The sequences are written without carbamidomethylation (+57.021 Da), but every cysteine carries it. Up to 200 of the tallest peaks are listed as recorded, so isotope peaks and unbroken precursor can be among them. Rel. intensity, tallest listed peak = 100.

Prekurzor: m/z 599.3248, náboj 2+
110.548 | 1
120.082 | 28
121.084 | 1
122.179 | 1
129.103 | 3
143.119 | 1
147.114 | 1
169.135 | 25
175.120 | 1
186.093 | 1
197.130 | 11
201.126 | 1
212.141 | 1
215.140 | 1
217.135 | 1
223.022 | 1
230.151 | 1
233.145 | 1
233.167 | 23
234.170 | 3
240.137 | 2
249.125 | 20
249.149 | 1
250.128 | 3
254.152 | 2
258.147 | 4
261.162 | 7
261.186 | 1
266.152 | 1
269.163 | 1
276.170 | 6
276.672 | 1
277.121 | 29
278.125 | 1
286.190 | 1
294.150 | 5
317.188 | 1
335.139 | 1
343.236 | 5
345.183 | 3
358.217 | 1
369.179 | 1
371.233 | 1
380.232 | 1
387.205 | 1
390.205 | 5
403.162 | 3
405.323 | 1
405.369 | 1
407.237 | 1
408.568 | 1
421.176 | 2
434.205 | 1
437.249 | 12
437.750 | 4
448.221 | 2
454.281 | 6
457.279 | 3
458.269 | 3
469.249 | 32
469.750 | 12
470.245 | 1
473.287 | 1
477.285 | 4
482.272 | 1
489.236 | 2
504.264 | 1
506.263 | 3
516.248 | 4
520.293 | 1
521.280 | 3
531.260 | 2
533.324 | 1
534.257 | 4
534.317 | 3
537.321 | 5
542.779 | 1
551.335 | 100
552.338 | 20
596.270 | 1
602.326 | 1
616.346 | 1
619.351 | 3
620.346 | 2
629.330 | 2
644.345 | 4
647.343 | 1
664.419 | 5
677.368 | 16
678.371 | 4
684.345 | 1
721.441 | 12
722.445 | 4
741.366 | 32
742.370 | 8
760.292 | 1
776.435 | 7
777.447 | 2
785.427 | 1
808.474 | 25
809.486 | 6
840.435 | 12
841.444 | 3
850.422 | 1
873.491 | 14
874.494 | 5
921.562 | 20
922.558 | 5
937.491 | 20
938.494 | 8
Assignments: 120.082 imm F, 121.084 imm F isotope, 129.103 y1-H2O, 147.114 y1, 230.151 y2-CH4SO, 233.167 a2, 234.170 a2 isotope, 254.152 internal PVG, 261.162 b2, 277.121 y2-NH3, 278.125 y2-NH3 isotope, 294.150 y2, 335.139 internal GYN, 343.236 y3-CH4SO, 358.217 b3, 390.205 y3-NH3, 407.237 y3, 434.205 internal VGYN, 437.249 y8-CH4SO^2, 437.750 y8-CH4SO^2 isotope, 448.221 internal GYNL, 457.279 b4, 469.249 y8^2, 469.750 y8^2 isotope, 521.280 y4, 531.260 internal PVGYN, 542.779 y9^2, 620.346 y5-CH4SO, 644.345 internal PVGYNL, 677.368 b6, 678.371 b6 isotope, 684.345 y5, 741.366 y6, 742.370 y6 isotope, 776.435 y7-CH4SO, 840.435 y7, 841.444 y7 isotope, 873.491 y8-CH4SO, 874.494 y8-CH4SO isotope, 937.491 y8, 938.494 y8 isotope
Peptide call: LFPVGYNLM[Oxidation]K
Posterior probability: 99%
Elemental formula: C57H88N12O14S
Calculated mass: 1196.6264 Da
Precursor mass error: +7.2 ppm
Cleavages seen: 9 of 9
Protein match: SEC14-like protein 3 (SEC14L3, Q9UDX4)
Organism: Homo sapiens

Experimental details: Species: Homo sapiens. Enzymatic digestion was performed using trypsin. Fragment ions were generated by HCD.